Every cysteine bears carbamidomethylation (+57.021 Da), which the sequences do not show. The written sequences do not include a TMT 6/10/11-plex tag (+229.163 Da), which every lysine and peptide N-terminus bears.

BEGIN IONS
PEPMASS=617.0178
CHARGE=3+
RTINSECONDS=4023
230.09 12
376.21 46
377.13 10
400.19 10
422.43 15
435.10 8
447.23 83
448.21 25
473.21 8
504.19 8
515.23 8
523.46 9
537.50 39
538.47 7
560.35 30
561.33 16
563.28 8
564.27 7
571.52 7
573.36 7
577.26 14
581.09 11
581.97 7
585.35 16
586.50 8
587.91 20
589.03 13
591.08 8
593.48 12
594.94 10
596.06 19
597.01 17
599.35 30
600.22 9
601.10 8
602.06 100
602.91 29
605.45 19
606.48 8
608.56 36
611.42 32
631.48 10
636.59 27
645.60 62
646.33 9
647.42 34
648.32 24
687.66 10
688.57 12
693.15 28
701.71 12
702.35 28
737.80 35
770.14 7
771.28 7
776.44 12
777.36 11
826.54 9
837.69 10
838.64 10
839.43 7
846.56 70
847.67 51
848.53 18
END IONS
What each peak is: 376.21 (y1 +K), 447.23 (y2 +A), 560.35 (y3 +L), 647.42 (y4 +S), 776.44 (y5 +E), 504.19 (y7^2 +TE), 422.43 (b5^2), 537.50 (b7^2 +TE), 602.06 (b8^2 +E), 645.60 (b9^2 +S), 737.80 (b11^2 +LA), 585.35 (a3), 377.13 (y1 isotope), 448.21 (y2 isotope)
Leading candidate: LRNTETEESLAK, almost certain, 98%
Mods: only the fixed ones
Elemental formula: C73[13C]8H139N19[15N]2O27
Calculated monoisotopic mass: 1848.0358 Da
Explained intensity: 40%
Backbone bonds with an ion: 6 of 11
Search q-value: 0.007
Protein's organism: Mus musculus
Precursor neutral mass: 1848.032 Da
Residues whose order the peaks leave open: L1-E5, T6-E7

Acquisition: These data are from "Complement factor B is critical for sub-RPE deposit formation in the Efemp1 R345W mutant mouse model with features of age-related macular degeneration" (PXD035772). Taxonomy: Mus musculus. Proteolysis: trypsin. Mass spectrometer: Orbitrap Fusion Lumos. Fragmentation method: CID. Expect fragment mass errors of up to 0.5 m/z.